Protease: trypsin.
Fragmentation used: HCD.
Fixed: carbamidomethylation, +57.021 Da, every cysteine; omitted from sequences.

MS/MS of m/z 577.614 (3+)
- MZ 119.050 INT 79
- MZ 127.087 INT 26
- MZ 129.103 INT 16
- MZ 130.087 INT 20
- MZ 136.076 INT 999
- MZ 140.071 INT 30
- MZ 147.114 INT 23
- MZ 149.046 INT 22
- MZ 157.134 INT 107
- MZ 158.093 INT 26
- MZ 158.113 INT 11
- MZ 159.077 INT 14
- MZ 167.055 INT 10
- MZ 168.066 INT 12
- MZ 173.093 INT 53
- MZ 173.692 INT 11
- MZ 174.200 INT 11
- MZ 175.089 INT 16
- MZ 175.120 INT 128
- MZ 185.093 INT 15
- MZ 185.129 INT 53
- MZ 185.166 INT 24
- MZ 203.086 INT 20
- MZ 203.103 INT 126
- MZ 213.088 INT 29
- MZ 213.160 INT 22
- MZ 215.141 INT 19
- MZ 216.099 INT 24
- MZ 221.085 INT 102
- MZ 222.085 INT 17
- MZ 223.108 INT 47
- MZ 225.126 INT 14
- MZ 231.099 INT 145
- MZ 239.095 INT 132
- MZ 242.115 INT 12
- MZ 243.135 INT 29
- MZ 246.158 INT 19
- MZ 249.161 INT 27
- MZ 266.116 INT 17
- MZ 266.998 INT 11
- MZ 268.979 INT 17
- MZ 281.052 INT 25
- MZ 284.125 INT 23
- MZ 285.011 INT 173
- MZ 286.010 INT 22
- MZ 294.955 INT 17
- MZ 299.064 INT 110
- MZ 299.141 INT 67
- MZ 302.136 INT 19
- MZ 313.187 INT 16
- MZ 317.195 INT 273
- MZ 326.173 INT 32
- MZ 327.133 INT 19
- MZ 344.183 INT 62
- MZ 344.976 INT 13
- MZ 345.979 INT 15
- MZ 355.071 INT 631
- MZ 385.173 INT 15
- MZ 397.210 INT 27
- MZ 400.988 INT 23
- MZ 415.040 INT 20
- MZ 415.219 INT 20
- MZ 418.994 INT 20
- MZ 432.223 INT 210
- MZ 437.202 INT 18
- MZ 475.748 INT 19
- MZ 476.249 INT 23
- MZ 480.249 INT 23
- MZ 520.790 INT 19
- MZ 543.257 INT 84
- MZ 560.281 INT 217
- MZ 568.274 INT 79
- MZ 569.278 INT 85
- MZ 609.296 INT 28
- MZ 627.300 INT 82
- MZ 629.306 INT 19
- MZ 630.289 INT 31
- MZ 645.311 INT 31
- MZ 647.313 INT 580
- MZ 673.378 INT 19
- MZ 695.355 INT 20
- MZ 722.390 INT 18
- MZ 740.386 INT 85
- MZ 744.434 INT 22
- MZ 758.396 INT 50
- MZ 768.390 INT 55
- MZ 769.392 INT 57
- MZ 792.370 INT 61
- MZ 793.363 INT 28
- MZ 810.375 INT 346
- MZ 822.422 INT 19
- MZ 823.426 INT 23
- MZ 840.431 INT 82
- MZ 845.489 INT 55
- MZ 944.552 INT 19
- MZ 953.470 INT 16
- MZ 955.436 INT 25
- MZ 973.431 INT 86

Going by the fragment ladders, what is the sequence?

For the precursor at m/z 577.614 in charge state 3+, the neutral mass is 1729.820 Da.

Take water plus a proton (19.018) as the start and read the y series from the C-terminus:
y1 175.120: +156.102 = R
y2 246.158: +71.038 = A
y3 317.195: +71.037 = A
y4 432.223: +115.028 = D
y5 560.281: +128.058 = Q
y6 647.313: +87.032 = S
y7 810.375: +163.062 = Y
What remains between the final y ion and the whole peptide (MH+)? 920.45 = an unread stretch

The b ladder begins at 1.007 (a proton) and is read from the N-terminus:
b2 231.099: +230.092 = a gap, perhaps E + T, or M + V
b3 344.183: +113.084 = L/I
b ion 645.311: +301.128 = an unread stretch
b ion 758.396: +113.085 = L/I

Between the cleavages of b 758.396 and y 810.375, by the precursor mass: 163.06 = Y

The steps fix (230.092 Da)L(301.128 Da)LYYSQDAAR, where a mass stands for residues that they leave open. I and L are not distinguished.

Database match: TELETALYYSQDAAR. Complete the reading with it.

TE weighs 230.090, for the gap of 230.092.
ETA weighs 301.127, for the gap of 301.128.
Calculated mass 1729.816 Da; observed 1729.820 Da.

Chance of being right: 99%
Assigned peaks: 175.120: y1, 246.158: y2, 317.195: y3, 432.223: y4, 560.281: y5, 647.313: y6, 810.375: y7, 231.099: b2, 344.183: b3, 645.311: b6, 758.396: b7, 158.093: y1-NH3, 543.257: y5-NH3, 629.306: y6-H2O, 630.289: y6-NH3, 792.370: y7-H2O, 955.436: y8-H2O, 213.088: b2-H2O, 326.173: b3-H2O, 627.300: b6-H2O, 740.386: b7-H2O, 203.103: a2, 157.134: internal AL-CO, 173.093: internal TA, 185.129: internal AL, 215.141: internal EL-CO, 216.099: internal SQ, 225.126: internal EL-H2O, 243.135: internal EL, 284.125: internal ETA-H2O, 299.141: internal YY-CO, 302.136: internal ETA, 327.133: internal YY, 415.219: internal LETA, 136.076: immonium Y